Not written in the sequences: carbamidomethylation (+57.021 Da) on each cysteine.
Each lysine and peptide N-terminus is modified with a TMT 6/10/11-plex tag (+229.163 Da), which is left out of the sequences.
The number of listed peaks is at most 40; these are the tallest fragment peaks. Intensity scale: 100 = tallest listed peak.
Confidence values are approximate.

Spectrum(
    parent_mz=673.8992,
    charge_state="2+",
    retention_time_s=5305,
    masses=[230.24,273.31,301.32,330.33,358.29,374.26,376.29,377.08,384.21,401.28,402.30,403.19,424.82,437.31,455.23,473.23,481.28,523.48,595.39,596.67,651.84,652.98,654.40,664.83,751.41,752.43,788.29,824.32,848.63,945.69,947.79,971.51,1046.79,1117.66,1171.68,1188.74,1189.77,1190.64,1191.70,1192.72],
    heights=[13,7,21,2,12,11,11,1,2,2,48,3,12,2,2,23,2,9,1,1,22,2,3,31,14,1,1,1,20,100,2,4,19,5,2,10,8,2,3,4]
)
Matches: {"ATPPPMFK": "99%"}
Modifications: only the fixed ones; Formula: C58[13C]8H105N11[15N]2O14S; Calculated mass: 1345.7834 Da; Bonds covered: 7 of 7; From protein: PDI protein A prpA (PAPYR_5356, A0ABQ8UHW5); Protein positions: 191-198; Protein's organism: Paratrimastix pyriformis; Order not fixed by the main ion series: none
Annotated peaks: y1 (376.29) | y2 (523.48) | y3 (654.40) | y4 (751.41) | y5 (848.63) | y5^2+ (424.82) | y6 (945.69) | y6^2+ (473.23) | y7 (1046.79) | b1 (301.32) | b2 (402.30) | b7 (971.51) | y1-18 (358.29) | a1 (273.31) | a2 (374.26) | precursor-18^2+ (664.83) | b2 isotope (403.19) | y4 isotope (752.43)

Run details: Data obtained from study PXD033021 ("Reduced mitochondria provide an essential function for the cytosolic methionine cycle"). The sample was sourced from Paratrimastix pyriformis. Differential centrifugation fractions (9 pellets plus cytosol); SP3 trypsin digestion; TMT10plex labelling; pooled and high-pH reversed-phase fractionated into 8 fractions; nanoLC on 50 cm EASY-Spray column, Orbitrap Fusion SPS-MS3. Sample details: material: cells; tmt channels: differential centrifugation subcellular fractions (LOPIT). Protease used: trypsin. The instrument was Orbitrap Fusion, and the fragmentation method was CID. Expect fragment mass errors of up to 0.5 m/z.